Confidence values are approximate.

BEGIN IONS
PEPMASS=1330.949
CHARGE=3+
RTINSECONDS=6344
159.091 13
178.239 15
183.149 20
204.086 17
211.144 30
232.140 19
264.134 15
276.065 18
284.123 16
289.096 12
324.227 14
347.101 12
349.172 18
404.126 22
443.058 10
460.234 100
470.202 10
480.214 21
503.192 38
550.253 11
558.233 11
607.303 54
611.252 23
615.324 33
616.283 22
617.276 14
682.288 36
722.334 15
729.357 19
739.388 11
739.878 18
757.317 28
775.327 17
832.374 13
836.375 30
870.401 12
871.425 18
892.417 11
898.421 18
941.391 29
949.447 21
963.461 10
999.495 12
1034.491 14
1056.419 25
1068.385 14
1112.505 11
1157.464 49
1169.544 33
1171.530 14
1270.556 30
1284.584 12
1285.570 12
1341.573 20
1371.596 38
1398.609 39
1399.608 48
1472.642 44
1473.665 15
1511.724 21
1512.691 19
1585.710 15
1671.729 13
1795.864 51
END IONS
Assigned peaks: y2 = 232.140, y4 = 460.234, y5 = 607.303, y6 = 722.334, y7 = 836.375, y8 = 949.447, y9 = 1112.505, y10 = 1169.544, y11 = 1284.584, y12 = 1341.573, y13 = 1398.609, y14 = 1511.724, y15 = 1671.729, b2 = 276.065, b3 = 347.101, b4 = 404.126, b5 = 503.192, b6 = 616.283, b7 = 729.357, b8 = 892.417, b9 = 963.461, b10 = 1034.491, internal-C[Carbamidomethyl]AG = 289.096, y13 13C = 1399.608
First choice: DC[Carbamidomethyl]AGVILYAAEC[Carbamidomethyl]ATQVALDGIQC[Carbamidomethyl]LGGN[Deamidated]GYINDFPMGR (0.98)
Modifications: carbamidomethylation on C2, carbamidomethylation on C12, carbamidomethylation on C23 and deamidation on N27
Elemental formula: C170H264N46O57S4
Calculated mass: 3989.8056 Da
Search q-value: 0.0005
Protein's organism: Mus musculus
Measured neutral mass: 3989.825 Da
Residues the ladder does not order: D1-C2, E11-Q22, P34-M35, G36-R37

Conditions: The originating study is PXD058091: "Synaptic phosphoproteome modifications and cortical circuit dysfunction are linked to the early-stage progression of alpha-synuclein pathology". Source species: Mus musculus. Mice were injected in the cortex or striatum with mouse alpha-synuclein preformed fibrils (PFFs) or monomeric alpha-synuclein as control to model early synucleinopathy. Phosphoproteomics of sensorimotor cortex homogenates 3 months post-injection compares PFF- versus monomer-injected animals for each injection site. The proteins had been digested by trypsin. The instrument in this experiment was Orbitrap Fusion Lumos; ions were fragmented by HCD.